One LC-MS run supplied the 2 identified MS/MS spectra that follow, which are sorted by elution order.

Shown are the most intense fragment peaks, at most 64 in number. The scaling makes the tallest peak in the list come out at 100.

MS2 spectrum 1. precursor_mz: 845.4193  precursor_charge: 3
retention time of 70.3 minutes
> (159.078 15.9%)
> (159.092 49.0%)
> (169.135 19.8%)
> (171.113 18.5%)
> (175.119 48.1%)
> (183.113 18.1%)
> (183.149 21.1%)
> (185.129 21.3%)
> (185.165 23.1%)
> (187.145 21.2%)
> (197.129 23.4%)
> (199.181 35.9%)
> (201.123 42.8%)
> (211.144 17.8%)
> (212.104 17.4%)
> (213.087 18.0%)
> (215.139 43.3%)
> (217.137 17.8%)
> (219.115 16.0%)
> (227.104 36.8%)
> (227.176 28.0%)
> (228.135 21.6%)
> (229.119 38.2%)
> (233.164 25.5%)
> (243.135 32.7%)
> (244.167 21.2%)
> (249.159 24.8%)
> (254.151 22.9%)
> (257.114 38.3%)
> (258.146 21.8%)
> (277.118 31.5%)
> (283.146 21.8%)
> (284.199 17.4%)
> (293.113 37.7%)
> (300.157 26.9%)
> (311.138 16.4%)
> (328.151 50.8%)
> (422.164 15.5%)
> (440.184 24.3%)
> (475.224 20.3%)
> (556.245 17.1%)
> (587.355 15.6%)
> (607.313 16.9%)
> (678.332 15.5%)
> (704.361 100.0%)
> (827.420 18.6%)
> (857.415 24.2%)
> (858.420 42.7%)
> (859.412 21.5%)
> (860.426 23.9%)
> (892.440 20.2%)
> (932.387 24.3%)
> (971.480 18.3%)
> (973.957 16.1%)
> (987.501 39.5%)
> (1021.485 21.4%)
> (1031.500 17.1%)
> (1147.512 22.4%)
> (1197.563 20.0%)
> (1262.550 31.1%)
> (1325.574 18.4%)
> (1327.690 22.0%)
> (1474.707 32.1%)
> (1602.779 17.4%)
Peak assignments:
556.245	y4
932.387	y7
1147.512	y9
1262.550	y10
1474.707	y12
1602.779	y13
973.957	y16(2+)
257.114	b2
328.151	b3
475.224	b4
229.119	a2
300.157	a3
159.092	imm(W)
Proposed sequence: (+42.01)-VDAFLGTWKLVDSKNFDDYMK, 0.90
Bonds covered: 10 of 20; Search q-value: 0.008; Neutral mass: 2533.236 Da

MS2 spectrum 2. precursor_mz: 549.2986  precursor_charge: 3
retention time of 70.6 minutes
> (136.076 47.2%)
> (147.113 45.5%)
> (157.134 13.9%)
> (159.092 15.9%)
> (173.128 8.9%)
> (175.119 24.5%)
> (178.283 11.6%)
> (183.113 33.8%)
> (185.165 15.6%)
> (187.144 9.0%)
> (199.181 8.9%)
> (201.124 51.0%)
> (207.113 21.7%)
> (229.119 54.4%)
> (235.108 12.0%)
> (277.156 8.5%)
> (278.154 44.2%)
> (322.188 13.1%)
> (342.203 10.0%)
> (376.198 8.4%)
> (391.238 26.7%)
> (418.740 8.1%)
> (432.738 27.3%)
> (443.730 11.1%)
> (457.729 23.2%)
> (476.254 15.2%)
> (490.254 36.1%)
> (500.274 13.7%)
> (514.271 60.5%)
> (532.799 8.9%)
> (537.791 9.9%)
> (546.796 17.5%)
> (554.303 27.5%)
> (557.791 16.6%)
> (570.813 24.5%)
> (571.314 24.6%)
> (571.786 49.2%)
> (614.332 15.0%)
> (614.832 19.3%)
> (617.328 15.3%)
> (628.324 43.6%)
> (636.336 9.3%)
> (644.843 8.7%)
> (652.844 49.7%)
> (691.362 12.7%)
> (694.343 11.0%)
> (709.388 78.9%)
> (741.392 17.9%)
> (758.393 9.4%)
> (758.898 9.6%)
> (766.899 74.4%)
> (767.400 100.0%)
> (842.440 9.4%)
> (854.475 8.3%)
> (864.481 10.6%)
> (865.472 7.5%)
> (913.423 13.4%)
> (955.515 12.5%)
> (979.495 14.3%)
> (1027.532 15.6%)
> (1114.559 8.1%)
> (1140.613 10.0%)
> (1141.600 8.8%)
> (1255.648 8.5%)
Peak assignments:
147.113	y1
278.154	y2
391.238	y3
554.303	y4
691.362	y5
617.328	y10(2+)
652.844	y11(2+)
709.388	y12(2+)
766.899	y13(2+)
229.119	b2
342.203	b3
741.392	b7
854.475	b8
955.515	b9
546.796	b10(2+)
1255.648	b11
628.324	b11(2+)
758.393	y13-17(2+)
418.740	b8-18(2+)
537.791	b10-18(2+)
201.124	a2
277.156	int YL
136.076	imm(Y)
758.898	y13-17(2+) M+1
767.400	y13(2+) M+1
Proposed sequence: LDLAGRDLTHYLMK, 0.99
Bonds covered: 11 of 13; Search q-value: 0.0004; Neutral mass: 1644.874 Da

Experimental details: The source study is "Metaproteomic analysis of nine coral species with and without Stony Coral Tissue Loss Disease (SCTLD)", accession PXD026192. Coral skeleton with tissue was lysed in 5% SDS by brushing and tip sonication, then reduced (DTT), alkylated (CAA) and trypsin-digested on micro S-traps; label-free bottom-up LC-MS/MS on an Orbitrap Fusion Lumos. Cleavage enzyme: trypsin. Measured on Orbitrap Fusion Lumos.